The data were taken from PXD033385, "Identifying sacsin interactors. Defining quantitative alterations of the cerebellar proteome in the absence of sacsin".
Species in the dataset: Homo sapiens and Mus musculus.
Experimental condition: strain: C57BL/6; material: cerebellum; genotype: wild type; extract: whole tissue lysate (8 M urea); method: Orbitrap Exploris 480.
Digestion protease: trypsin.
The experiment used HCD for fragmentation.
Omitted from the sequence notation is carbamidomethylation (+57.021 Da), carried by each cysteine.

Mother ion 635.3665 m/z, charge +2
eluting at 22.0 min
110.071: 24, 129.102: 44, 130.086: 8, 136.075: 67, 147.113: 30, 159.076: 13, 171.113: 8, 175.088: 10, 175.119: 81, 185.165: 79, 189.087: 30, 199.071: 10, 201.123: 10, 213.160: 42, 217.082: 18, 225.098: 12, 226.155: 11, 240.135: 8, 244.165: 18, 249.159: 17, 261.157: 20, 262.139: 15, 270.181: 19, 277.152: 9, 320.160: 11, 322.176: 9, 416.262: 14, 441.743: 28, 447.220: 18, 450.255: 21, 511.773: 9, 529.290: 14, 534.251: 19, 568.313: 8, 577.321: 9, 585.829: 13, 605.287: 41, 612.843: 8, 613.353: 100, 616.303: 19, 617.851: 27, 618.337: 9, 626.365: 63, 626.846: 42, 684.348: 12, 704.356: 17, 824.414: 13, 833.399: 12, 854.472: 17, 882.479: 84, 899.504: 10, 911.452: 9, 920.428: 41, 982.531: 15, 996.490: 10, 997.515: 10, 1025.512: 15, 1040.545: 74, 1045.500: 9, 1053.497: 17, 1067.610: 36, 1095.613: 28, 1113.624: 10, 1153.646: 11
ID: VLGTPTREQIR
Certainty: 99%
Lower-ranked matches: none found
PTMs: none; Molecular formula: C54H96N18O17; Calculated monoisotopic mass: 1268.7201 Da; Intensity explained: 41%; Bond coverage: 7 of 10; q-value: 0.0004; Observed mass: 1268.718 Da; Residues whose order the peaks leave open: P5-E8
Matched peaks:
* 159.076 = internal-GT
* 171.113 = internal-LG
* 175.119 = y1
* 185.165 = a2
* 213.160 = b2
* 270.181 = b3
* 416.262 = y3
* 441.743 = y7-NH3(2+)
* 450.255 = y7(2+)
* 529.290 = y9(2+)
* 577.321 = y10-NH3(2+)
* 585.829 = y10(2+)
* 626.365 = precursor-H2O(2+)
* 854.472 = b8
* 882.479 = y7-NH3
* 899.504 = y7
* 982.531 = b9
* 1040.545 = y9-NH3
* 1095.613 = b10